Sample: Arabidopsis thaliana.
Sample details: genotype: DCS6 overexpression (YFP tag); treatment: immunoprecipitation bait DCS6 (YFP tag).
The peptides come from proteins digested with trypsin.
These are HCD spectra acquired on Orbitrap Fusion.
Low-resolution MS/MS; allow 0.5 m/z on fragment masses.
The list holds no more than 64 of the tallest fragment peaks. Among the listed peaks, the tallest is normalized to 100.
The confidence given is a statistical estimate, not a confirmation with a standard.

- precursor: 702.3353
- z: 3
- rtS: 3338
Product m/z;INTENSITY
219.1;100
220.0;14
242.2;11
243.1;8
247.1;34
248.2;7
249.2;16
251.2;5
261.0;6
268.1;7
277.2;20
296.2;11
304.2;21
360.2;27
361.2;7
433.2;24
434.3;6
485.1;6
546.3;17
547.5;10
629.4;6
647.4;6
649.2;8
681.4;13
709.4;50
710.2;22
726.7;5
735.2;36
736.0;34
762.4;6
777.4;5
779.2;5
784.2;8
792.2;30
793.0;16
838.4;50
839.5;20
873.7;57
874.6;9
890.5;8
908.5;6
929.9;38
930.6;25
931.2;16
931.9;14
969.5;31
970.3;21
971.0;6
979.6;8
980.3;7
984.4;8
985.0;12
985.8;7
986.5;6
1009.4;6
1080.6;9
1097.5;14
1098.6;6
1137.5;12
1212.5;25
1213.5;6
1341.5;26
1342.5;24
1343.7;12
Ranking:
- M(+15.99)VLYLKEDQMEYIEER: 50%
- M(+15.99)VLYLKEDQMEYLEER: 50%
Neutral mass: 2103.984 Da
Annotated peaks, taking the likeliest candidate: a2 = 219.1; b2 = 247.1; y2 = 304.2; b3 = 360.2; b3 iso1 = 361.2; y3 = 433.2; y3 iso1 = 434.3; y4 = 546.3; y5 = 709.4; y5 iso1 = 710.2; y11²⁺ = 735.2; y12²⁺ = 792.2; y6 = 838.4; y6 iso1 = 839.5; y13²⁺ = 873.7; y14²⁺ = 929.9; y7 = 969.5; y7 iso1 = 970.3; y15²⁺ = 979.6; y8 = 1097.5; y8 iso1 = 1098.6; y9 = 1212.5; y9 iso1 = 1213.5; y10 = 1341.5; y10 iso1 = 1342.5